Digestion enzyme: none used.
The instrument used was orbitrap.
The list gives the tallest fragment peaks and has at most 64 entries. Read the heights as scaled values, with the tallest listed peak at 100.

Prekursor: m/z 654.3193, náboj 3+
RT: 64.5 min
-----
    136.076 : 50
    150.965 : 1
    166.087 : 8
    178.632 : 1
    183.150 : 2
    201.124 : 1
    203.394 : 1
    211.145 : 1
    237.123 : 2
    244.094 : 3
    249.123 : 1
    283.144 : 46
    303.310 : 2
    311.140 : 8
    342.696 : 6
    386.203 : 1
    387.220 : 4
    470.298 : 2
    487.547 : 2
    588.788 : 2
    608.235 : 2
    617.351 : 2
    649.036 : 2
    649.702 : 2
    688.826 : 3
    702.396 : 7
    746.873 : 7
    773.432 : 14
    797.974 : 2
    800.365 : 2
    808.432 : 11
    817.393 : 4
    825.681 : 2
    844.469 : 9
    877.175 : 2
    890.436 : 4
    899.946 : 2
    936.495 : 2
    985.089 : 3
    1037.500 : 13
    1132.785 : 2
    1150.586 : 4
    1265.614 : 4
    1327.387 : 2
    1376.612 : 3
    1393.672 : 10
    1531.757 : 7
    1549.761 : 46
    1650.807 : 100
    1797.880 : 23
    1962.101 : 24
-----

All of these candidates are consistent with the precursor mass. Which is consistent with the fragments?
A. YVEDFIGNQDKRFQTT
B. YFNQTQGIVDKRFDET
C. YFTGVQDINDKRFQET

The peptide is YFTGVQDINDKRFQET (C). Compare the matched b and y ions: 1 for A, 3 for B and 10 for C.

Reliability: firm
Ion assignments:
136.076 → Y immonium
244.094 → internal QD
249.123 → internal FT
283.144 → a2
311.140 → b2
386.203 → internal TGVQ
688.826 → y11-NH3++
746.873 → y12++
808.432 → y6
817.393 → y14-NH3++
890.436 → y15-H2O++
1037.500 → y8
1150.586 → y9
1265.614 → y10
1393.672 → y11
1531.757 → y13-H2O
1549.761 → y13
1650.807 → y14
1797.880 → y15